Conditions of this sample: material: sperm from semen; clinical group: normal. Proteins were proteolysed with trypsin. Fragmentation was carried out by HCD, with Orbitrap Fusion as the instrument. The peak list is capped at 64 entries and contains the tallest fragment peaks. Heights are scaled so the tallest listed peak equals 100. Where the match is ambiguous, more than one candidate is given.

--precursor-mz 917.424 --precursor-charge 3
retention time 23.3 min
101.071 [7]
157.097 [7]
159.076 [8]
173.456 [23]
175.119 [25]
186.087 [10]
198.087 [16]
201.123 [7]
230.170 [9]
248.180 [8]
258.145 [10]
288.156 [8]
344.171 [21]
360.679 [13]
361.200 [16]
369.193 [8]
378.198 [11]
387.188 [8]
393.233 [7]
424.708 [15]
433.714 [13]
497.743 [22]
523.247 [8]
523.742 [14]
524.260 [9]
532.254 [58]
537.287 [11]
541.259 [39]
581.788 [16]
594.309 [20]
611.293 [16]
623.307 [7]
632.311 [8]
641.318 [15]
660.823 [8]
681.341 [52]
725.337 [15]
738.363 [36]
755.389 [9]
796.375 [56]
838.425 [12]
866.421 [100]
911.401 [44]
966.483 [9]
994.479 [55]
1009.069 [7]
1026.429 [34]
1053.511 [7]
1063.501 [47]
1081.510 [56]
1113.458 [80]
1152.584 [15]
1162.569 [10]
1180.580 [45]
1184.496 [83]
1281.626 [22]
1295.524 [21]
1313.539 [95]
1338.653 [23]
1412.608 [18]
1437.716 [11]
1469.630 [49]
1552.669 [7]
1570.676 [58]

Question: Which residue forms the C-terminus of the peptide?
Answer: Arginine [R].

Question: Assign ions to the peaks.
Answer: 175.119 = y1 +R, 361.200 = y2 +W, 524.260 = y3 +Y, 611.293 = y4 +S, 725.337 = y5 +N, 796.375 = y6 +A, 911.401 = y7 +D, 1026.429 = y8 +D, 1113.458 = y9 +S, 1184.496 = y10 +A, 1313.539 = y11 +E, 1412.608 = y12 +V, 1469.630 = y13 +G, 1570.676 = y14 +T, 393.233 = b1 +(tmt)-Y, 537.287 = b3 +GS, 594.309 = b4 +G, 681.341 = b5 +S, 738.363 = b6 +G, 866.421 = b7 +Q, 994.479 = b8 +Q, 1081.510 = b9 +S, 1180.580 = b10 +V, 1281.626 = b11 +T, 1338.653 = b12 +G, 1437.716 = b13 +V, 344.171 = y2-NH3, 1295.524 = y11-H2O, 1552.669 = y14-H2O, 1063.501 = b9-H2O, 1162.569 = b10-H2O, 838.425 = a7, 966.483 = a8, 1053.511 = a9, 1152.584 = a10, 157.097 = internal GV, 159.076 = internal TG, 186.087 = internal GQ, 201.123 = internal VT, 258.145 = internal VTG, 288.156 = internal SVT, 387.188 = internal TGVE, 101.071 = imm(Q), 230.170 = cleaved tag

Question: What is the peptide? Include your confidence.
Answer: (tmt)-YGSGSGQQSVTGVEASDDANSYWR, very strong

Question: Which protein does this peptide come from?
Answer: Stromal cell-derived factor 2-like protein 1 (SDF2L1, Q9HCN8), residues 60 to 83.